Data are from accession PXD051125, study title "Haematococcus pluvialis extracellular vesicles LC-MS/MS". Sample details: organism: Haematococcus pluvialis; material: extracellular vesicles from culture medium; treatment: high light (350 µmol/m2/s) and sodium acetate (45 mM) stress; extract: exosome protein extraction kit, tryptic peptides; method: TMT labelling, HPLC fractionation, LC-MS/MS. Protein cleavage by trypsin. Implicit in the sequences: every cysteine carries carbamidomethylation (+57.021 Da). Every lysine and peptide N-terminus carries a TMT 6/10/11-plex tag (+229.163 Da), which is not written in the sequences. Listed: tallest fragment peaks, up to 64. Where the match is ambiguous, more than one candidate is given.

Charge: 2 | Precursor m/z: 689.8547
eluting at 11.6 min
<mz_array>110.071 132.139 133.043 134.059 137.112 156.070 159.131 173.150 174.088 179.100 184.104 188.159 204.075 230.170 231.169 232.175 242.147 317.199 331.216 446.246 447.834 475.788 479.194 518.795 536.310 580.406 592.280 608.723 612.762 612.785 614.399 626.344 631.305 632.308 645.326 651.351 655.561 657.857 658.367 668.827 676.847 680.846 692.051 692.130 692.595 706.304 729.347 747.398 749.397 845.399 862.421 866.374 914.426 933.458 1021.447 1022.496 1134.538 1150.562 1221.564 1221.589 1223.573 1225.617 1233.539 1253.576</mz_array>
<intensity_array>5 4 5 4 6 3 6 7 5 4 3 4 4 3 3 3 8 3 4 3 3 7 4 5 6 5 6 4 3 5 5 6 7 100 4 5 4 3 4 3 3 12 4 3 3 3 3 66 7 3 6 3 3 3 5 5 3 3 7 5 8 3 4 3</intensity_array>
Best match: ESADPNCK 85%
Modified residues: only the fixed ones | Elemental formula: C51[13C]8H97N13[15N]2O20S | Mass error: -1.1 ppm | Intensity explained: 48% | Backbone bonds with an ion: 4 of 7 | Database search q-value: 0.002 | Residues the ladder does not order: E1-S2, P5-N6, C7-K8
Labelled peaks:
ion	m/z
imm C(cam)	133.043
intact tag	230.170
a1+	331.216
b2+	446.246
y2+	536.310
b4+	632.308
parent-H2O++	680.846
y4+	747.398
y5-NH3+	845.399
y5+	862.421
y6+	933.458